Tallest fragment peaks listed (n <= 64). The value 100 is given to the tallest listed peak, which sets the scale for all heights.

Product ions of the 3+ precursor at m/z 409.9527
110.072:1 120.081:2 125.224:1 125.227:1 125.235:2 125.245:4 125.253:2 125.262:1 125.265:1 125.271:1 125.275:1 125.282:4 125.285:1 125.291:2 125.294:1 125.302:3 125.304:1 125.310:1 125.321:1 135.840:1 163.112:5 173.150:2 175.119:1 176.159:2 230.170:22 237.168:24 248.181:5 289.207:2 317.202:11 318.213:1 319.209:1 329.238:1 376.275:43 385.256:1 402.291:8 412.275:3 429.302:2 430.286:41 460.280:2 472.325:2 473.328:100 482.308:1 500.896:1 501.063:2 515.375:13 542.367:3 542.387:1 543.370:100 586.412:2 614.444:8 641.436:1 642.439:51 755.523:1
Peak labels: {"376.275": "y1", "473.328": "y2", "237.168": "y2 2+", "586.412": "y3", "317.202": "b1", "430.286": "b2", "543.370": "b3", "642.439": "b4", "755.523": "b5", "412.275": "b2-H2O", "289.207": "a1", "402.291": "a2", "515.375": "a3", "614.444": "a4", "230.170": "whole tag"}
What it could be:
1) (+229.16)-SLLVIPK(+229.16) 95%
Formula: C53[13C]8H108N10[15N]2O13 | Intensity explained: 86% | Backbone bonds with an ion: 6 of 6 | Source protein: T-complex protein 1 subunit alpha (TCP1, A0A8C4YVY4) | Protein positions: 478-484 | Residues whose order the peaks leave open: none

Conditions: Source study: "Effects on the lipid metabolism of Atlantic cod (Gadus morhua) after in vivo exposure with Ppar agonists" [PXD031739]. The sample analysed here came from Gadus morhua. Juvenile male Atlantic cod were injected with the Ppar agonists WY-14,643 or GW501516 at low and high dose, or with solvent control. Liver proteomics with TMT 10-plex labelling was used to study effects on lipid metabolism. Liver lysed in urea, trypsin digested, TMT 10-plex labelled, high-pH reversed-phase fractionated into 8 fractions, 2-hour nano-LC gradient, Q Exactive HF. Experimental condition: material: liver. Digestion of the proteins employed trypsin. The method of fragmentation was HCD.